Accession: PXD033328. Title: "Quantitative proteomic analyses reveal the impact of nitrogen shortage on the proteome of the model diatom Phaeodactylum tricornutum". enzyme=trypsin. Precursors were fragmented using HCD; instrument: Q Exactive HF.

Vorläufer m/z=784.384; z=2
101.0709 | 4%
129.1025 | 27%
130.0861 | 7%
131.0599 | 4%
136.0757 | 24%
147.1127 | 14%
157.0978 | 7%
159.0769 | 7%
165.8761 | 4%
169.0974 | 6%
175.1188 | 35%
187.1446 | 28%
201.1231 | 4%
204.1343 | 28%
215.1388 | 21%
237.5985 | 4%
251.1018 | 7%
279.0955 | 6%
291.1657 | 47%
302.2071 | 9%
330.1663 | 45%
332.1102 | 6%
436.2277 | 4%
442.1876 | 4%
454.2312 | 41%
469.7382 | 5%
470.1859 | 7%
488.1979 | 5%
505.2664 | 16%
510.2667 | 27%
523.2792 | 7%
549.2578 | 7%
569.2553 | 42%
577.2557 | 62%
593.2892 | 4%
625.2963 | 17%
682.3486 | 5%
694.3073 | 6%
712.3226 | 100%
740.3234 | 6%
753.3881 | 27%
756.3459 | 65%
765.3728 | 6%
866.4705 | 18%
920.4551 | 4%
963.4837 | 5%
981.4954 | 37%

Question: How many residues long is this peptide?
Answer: Length: 14 residues.

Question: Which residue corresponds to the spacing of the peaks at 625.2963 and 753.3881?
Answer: gap=128.0918; residue=lysine (K); residue mass=128.0950

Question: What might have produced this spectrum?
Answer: VGTDDVDLKDTAYR
Certainty: 99%

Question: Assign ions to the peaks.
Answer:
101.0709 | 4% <?>
129.1025 | 27% <a2+>
130.0861 | 7% <?>
131.0599 | 4% <?>
136.0757 | 24% <Y immonium>
147.1127 | 14% <?>
157.0978 | 7% <b2+>
159.0769 | 7% <?>
165.8761 | 4% <?>
169.0974 | 6% <?>
175.1188 | 35% <y1+>
187.1446 | 28% <?>
201.1231 | 4% <?>
204.1343 | 28% <?>
215.1388 | 21% <?>
237.5985 | 4% <?>
251.1018 | 7% <?>
279.0955 | 6% <?>
291.1657 | 47% <?>
302.2071 | 9% <?>
330.1663 | 45% <?>
332.1102 | 6% <int TDD>
436.2277 | 4% <?>
442.1876 | 4% <?>
454.2312 | 41% <?>
469.7382 | 5% <?>
470.1859 | 7% <b5-H2O+>
488.1979 | 5% <b5+>
505.2664 | 16% <?>
510.2667 | 27% <y4+>
523.2792 | 7% <?>
549.2578 | 7% <?>
569.2553 | 42% <b6-H2O+>
577.2557 | 62% <?>
593.2892 | 4% <?>
625.2963 | 17% <y5+>
682.3486 | 5% <?>
694.3073 | 6% <?>
712.3226 | 100% <?>
740.3234 | 6% <?>
753.3881 | 27% <y6+>
756.3459 | 65% <?>
765.3728 | 6% <?>
866.4705 | 18% <y7+>
920.4551 | 4% <?>
963.4837 | 5% <y8-H2O+>
981.4954 | 37% <y8+>